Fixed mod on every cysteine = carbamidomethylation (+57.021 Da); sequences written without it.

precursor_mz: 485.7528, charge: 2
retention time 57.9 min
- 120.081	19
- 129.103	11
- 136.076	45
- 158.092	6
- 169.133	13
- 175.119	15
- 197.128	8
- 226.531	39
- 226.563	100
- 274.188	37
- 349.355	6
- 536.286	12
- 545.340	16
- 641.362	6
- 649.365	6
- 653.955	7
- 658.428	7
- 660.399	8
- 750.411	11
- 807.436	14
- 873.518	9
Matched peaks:
- 175.119: y1
- 274.188: y2
- 536.286: y4
- 649.365: y5
- 750.411: y6
- 807.436: y7
- 158.092: y1-NH3
- 120.081: Imm-F
- 136.076: Imm-Y
Ranked matches:
1. YGTIFDVR (secure, 99%)
Explained intensity: 42%; Backbone bonds with an ion: 6 of 7; Observed mass: 969.491 Da; Residues the ladder does not order: F5-D6

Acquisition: The specimen is from Fomitopsis pinicola. Proteins were cut into peptides with trypsin. Run on Orbitrap Exploris 480.